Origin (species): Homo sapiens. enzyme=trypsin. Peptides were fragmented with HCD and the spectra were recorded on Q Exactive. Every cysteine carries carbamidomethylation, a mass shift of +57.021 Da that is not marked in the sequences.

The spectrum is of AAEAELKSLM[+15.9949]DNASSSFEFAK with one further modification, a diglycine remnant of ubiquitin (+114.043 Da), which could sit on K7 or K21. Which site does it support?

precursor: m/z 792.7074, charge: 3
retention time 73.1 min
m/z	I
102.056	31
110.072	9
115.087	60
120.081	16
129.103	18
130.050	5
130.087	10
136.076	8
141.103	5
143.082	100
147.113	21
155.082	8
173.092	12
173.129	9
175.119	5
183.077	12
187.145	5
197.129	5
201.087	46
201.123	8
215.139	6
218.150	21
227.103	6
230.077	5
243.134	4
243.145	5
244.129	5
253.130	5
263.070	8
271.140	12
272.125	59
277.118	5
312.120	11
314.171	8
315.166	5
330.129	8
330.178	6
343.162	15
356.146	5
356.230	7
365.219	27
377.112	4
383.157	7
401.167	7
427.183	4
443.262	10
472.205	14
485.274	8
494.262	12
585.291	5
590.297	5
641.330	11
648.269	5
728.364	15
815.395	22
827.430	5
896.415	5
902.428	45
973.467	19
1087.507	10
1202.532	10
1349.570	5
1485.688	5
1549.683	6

Modification site K7, peptide AAEAELK[+114.0429]SLM[+15.9949]DNASSSFEFAK. The fragment evidence, y3 at 365.219, y7 at 815.395 and y8 at 902.428, agrees with K7 but not with K21.

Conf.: firm, 99%
Assigned peaks:
imm(E)	102.056
a2	115.087
imm(F)	120.081
y1-H2O	129.103
y1-NH3	130.087
b2	143.082
y1	147.113
int(AE-CO)	173.092
int(AE-H2O)	183.077
int(AE)	201.087
y2-NH3	201.123
int(EL-CO)	215.139
y2	218.150
int(DN)	230.077
int(EL)	243.134
a3	244.129
int(M[+15.9949]D)	263.070
b3	272.125
int(FE)	277.118
int(EAE-H2O)	312.120
int(AEL)	314.171
a4	315.166
int(EAE)	330.129
int(K[+114.0429]S)	330.178
b4	343.162
int(LK[+114.0429])	356.230
y3	365.219
int(M[+15.9949]DN)	377.112
int(AEAE)	401.167
int(LK[+114.0429]S)	443.262
b5	472.205
int(ELK[+114.0429])	485.274
y4	494.262
b6	585.291
int(K[+114.0429]SLM[+15.9949])	590.297
y5	641.330
y6	728.364
y7	815.395
b7	827.430
y15++	896.415
y8	902.428
y9	973.467
y10	1087.507
y11	1202.532
y12	1349.570
y14-CH4SO	1485.688
y14	1549.683